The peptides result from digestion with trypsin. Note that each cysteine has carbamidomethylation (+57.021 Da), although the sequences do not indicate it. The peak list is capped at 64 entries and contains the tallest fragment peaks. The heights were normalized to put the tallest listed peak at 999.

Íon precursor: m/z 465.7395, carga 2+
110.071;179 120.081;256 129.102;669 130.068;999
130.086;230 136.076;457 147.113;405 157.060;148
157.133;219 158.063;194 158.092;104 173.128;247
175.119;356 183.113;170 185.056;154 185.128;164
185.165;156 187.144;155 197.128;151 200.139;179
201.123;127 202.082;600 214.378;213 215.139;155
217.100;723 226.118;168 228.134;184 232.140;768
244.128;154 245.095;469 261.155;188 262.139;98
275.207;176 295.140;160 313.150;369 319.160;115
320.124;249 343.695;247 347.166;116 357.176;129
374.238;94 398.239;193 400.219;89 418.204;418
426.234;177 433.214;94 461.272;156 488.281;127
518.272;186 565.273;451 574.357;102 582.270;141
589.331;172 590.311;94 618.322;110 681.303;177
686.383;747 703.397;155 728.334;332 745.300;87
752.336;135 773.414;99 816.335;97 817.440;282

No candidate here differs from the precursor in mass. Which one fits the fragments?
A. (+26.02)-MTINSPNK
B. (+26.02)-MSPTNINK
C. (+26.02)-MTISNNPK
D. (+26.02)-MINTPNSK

Answer: B, (+26.02)-MSPTNINK.

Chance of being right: 85%
Peak identities:
- y1-H2O, 129.102
- a1, 130.068
- y1-NH3, 130.086
- y1, 147.113
- b1, 158.063
- a2, 217.100
- y2-NH3, 244.128
- b2, 245.095
- y2, 261.155
- int(PTN-H2O), 295.140
- int(PTN), 313.150
- y6^2, 343.695
- y3, 374.238
- int(PTNI), 426.234
- y4, 488.281
- y5, 589.331
- y6, 686.383
- y7, 773.414